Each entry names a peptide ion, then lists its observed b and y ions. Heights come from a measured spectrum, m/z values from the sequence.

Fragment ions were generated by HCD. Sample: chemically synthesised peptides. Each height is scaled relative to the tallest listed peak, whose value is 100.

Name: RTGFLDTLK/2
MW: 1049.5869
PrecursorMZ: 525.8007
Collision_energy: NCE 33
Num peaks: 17
147.11 100 y1
258.16 1 b2
260.20 43 y2
288.17 1 b5²⁺
315.18 1 b3
345.68 3 b6²⁺
361.24 25 y3
396.21 5 b7²⁺
462.25 15 b4
575.33 16 b5
589.36 1 y5
690.36 88 b6
736.42 1 y6
791.40 62 b7
793.45 2 y7
894.49 2 y8
904.49 26 b8

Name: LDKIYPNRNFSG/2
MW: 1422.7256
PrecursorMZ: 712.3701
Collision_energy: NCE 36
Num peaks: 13
163.07 1 y2
229.12 5 b2
357.21 13 b3
470.30 28 b4
580.28 3 y5
598.31 2 y10²⁺
633.36 5 b5
694.33 6 y6
791.38 100 y7
954.44 100 y8
1067.53 40 y9
1195.62 4 y10
1310.65 2 y11

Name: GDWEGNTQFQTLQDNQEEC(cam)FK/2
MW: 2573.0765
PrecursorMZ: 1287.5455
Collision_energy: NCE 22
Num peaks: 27
147.11 3 y1
294.18 14 y2
454.21 38 y3
583.25 23 y4
659.24 16 b6
712.30 26 y5
760.29 19 b7
840.36 16 y6
888.35 27 b8
954.40 33 y7
1035.42 41 b9
1043.96 62 y17²⁺
1069.43 74 y8
1108.48 24 y18²⁺
1163.48 30 b10
1197.48 100 y9
1201.52 61 y19²⁺
1264.52 19 b11
1310.57 57 y10
1377.61 33 b12
1411.62 76 y11
1505.67 26 b13
1539.67 53 y12
1620.69 13 b14
1686.74 60 y13
1814.80 27 y14
1915.85 15 y15

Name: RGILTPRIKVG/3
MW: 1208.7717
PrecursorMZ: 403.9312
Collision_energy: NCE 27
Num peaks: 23
175.11 9 y2
214.13 1 b2
220.65 1 b4²⁺
271.18 3 b5²⁺
303.20 1 y3
327.21 13 b3
335.22 4 y6²⁺
385.75 1 y7²⁺
397.75 8 b7²⁺
416.29 1 y4
440.30 26 b4
442.29 1 y8²⁺
454.30 3 b8²⁺
498.83 1 y9²⁺
518.34 100 b9²⁺
527.34 2 y10²⁺
541.35 4 b5
567.88 3 b10²⁺
572.39 1 y5
669.44 13 y6
770.49 2 y7
883.57 1 y8
1053.68 1 y10

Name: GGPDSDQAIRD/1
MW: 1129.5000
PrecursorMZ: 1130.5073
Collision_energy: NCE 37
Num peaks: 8
212.10 8 b3
290.15 14 y2
414.16 11 b5
474.27 13 y4
529.19 12 b6
602.33 100 y5
657.25 10 b7
804.38 59 y7

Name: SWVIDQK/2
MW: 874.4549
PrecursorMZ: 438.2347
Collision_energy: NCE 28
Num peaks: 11
147.11 3 y1
274.12 68 b2
275.17 20 y2
301.68 1 y5²⁺
373.19 8 b3
390.20 18 y3
394.72 2 y6²⁺
503.28 35 y4
601.30 1 b5
602.35 100 y5
788.43 2 y6

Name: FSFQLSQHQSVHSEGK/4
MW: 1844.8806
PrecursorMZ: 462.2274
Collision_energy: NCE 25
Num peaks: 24
147.11 4 y1
204.13 8 y2
235.11 30 b2
279.14 2 y5²⁺
372.19 2 y7²⁺
408.53 6 y11³⁺
420.21 9 y4
436.22 4 y8²⁺
446.22 14 y12³⁺
488.91 13 y13³⁺
504.75 16 y9²⁺
505.24 5 b13³⁺
510.23 2 b4
537.93 65 y14³⁺
557.27 9 y5
566.94 56 y15³⁺
568.78 4 y10²⁺
612.29 45 y11²⁺
656.34 1 y6
668.83 100 y12²⁺
732.86 41 y13²⁺
743.37 6 y7
871.43 2 y8
1008.49 4 y9

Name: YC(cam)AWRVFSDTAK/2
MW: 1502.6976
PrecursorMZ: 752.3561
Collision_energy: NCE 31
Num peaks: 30
147.11 86 y1
218.15 57 y2
319.20 87 y3
324.10 37 b2
395.14 18 b3
418.70 2 b6²⁺
434.22 10 y4
492.23 3 b7²⁺
521.26 22 y5
535.75 1 b8²⁺
555.29 3 y9²⁺
581.22 3 b4
590.81 9 y10²⁺
593.26 13 b9²⁺
643.78 11 b10²⁺
668.33 14 y6
670.82 25 y11²⁺
679.30 2 b11²⁺
737.32 17 b5
767.39 10 y7
836.39 13 b6
923.49 7 y8
983.46 19 b7
1070.49 9 b8
1109.57 10 y9
1180.61 21 y10
1185.51 100 b9
1286.56 28 b10
1340.64 6 y11
1357.60 41 b11

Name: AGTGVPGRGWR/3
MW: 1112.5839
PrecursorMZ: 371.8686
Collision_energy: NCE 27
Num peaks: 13
129.07 11 b2
175.12 26 y1
230.11 2 b3
316.17 2 y5²⁺
361.20 1 y2
364.70 100 y6²⁺
414.24 18 y7²⁺
418.22 4 y3
442.75 91 y8²⁺
470.24 2 b10²⁺
493.27 48 y9²⁺
521.78 69 y10²⁺
728.40 6 y6

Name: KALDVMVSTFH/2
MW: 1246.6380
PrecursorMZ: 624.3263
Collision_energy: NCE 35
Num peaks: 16
156.08 100 y1
200.14 4 b2
303.15 12 y2
313.22 4 b3
404.19 6 y3
428.25 4 b4
491.22 9 y4
527.32 2 b5
590.29 4 y5
658.36 4 b6
721.33 7 y6
757.43 3 b7
820.40 4 y7
935.43 4 y8
1092.58 3 b10
1119.55 4 y10

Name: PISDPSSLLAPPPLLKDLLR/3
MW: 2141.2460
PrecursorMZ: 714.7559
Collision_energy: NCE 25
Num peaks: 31
175.12 2 y1
211.14 26 b2
288.20 1 y2
298.18 6 b3
322.71 1 y5²⁺
379.25 1 y6²⁺
401.29 3 y3
413.20 27 b4
484.32 3 y8²⁺
510.26 1 b5
516.31 1 y4
532.84 9 y9²⁺
581.37 100 y10²⁺
597.29 1 b6
616.89 10 y11²⁺
644.41 1 y5
673.43 3 y12²⁺
729.97 1 y13²⁺
757.49 1 y6
773.49 1 y14²⁺
797.40 6 b8
817.01 1 y15²⁺
865.53 10 y16²⁺
870.58 1 y7
910.49 3 b9
923.05 2 y17²⁺
966.56 14 y18²⁺
981.53 7 b10
984.57 1 b19²⁺
1023.10 1 y19²⁺
1064.68 1 y9

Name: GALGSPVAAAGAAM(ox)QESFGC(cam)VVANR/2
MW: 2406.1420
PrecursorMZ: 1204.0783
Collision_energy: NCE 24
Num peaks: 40
175.12 17 y1
289.16 25 y2
299.17 2 b4
360.20 62 y3
386.20 16 b5
459.27 26 y4
483.26 6 b6
558.34 14 y5
582.32 22 b7
653.36 26 b8
718.37 8 y6
724.40 38 b9
775.39 32 y7
795.44 40 b10
852.46 10 b11
877.90 3 y17²⁺
913.42 3 y18²⁺
922.46 21 y8
923.49 17 b12
994.53 10 b13
1009.49 28 y9
1011.48 100 y20²⁺
1055.00 13 y21²⁺
1083.51 14 y22²⁺
1138.53 17 y10
1140.05 19 y23²⁺
1141.57 7 b14
1266.59 20 y11
1269.63 5 b15
1398.67 11 b16
1413.62 19 y12
1484.66 32 y13
1555.70 13 y14
1612.72 55 y15
1632.77 7 b18
1683.76 39 y16
1689.79 3 b19
1754.79 25 y17
1825.83 22 y18
1948.89 4 b21

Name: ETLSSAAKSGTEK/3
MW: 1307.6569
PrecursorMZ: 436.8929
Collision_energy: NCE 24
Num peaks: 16
147.11 2 y1
231.10 2 b2
325.18 1 y6²⁺
360.70 3 y7²⁺
396.22 12 y8²⁺
431.21 2 b4
434.22 2 y4
439.73 33 y9²⁺
483.25 100 y10²⁺
521.26 5 y5
539.79 34 y11²⁺
590.31 3 y12²⁺
649.35 2 y6
720.39 4 y7
791.43 2 y8
878.46 2 y9